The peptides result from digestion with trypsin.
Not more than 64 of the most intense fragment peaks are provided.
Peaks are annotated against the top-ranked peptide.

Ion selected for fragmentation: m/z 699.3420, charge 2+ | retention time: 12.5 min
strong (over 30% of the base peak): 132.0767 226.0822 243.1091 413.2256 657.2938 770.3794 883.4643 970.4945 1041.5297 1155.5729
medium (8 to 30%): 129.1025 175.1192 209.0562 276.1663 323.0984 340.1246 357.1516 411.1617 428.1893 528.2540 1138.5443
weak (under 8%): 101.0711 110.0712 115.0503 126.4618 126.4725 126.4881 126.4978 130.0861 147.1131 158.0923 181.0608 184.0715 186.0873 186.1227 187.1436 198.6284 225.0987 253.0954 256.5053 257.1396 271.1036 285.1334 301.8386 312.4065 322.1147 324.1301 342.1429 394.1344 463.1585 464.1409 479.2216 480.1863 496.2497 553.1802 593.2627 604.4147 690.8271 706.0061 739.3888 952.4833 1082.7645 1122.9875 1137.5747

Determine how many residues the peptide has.
The peptide is 12 residues long.

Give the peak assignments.
y1 175.12
y2 276.17
y3 413.23
y4 528.25
y5 657.29
y6 770.38
y7 883.46
y8 970.49
y9 1041.53
y10 1155.57
b2 243.11
b3 357.15
b4 428.19
y1-NH3 158.09
y8-H2O 952.48
y10-H2O 1137.57
y10-NH3 1138.54
b2-H2O 225.10
b2-NH3 226.08
b3-NH3 340.12
b4-NH3 411.16
precursor-NH3++ 690.83
int. NA 186.09
int. DH 253.10
immonium Q 101.07
immonium H 110.07

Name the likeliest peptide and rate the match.
NQNASLIEDHTR
Confidence: 99%

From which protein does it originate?
TOG domain-containing protein (SMACR_06093, A0A8S8ZKU9), residues 712 to 723.

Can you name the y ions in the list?
y1, y2, y3, y4, y5, y6, y7, y8, y9 and y10.

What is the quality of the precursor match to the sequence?
The m/z calculates to 699.3420, so the error is 0.0 ppm.